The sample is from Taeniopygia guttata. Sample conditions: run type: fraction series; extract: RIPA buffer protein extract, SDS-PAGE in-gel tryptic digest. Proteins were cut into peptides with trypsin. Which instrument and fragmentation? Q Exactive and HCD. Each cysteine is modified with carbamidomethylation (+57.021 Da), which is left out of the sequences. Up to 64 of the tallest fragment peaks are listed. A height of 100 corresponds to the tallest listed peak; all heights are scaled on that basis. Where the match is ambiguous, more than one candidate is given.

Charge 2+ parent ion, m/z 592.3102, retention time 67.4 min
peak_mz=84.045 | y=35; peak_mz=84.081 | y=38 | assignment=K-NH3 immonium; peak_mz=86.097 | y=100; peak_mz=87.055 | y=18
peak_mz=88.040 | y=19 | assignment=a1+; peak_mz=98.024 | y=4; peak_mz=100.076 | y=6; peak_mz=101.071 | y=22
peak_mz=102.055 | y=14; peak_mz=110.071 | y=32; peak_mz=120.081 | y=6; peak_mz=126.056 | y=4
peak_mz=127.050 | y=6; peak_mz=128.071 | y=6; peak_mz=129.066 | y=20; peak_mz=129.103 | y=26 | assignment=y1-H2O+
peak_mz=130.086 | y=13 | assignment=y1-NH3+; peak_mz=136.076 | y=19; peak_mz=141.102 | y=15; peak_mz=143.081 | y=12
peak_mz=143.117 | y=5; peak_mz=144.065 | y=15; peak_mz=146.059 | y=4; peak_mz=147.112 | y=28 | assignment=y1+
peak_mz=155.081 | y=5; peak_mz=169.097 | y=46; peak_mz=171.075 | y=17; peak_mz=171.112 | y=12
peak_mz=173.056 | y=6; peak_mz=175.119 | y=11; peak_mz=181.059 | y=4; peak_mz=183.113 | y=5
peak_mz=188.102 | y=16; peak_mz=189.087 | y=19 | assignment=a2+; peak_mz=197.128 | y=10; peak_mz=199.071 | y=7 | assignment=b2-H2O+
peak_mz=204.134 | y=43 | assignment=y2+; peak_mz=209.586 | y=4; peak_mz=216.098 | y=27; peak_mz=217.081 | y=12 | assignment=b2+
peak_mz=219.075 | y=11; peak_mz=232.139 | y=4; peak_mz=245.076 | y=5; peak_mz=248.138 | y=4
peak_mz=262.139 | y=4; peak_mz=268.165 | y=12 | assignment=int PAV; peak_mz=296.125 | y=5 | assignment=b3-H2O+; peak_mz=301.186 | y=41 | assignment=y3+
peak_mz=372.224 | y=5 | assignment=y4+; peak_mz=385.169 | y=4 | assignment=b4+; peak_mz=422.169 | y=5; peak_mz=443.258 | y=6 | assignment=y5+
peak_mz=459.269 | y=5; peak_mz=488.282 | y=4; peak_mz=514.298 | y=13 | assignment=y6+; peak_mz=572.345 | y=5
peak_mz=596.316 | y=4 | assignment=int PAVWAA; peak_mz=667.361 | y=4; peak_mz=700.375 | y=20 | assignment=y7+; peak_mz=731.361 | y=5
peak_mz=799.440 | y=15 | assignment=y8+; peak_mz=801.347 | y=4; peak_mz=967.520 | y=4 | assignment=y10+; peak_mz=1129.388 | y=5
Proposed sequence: DTPAVWAAAPGK
P(correct): 99%
Competing matches: nothing close
Chemical formula: C54H82N14O16
Precursor mass error: +2.1 ppm
Intensity explained: 37%
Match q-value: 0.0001
Protein's organism: Taeniopygia guttata
Precursor neutral mass: 1182.606 Da
Stretches of unproven order: D1-T2, P3-A4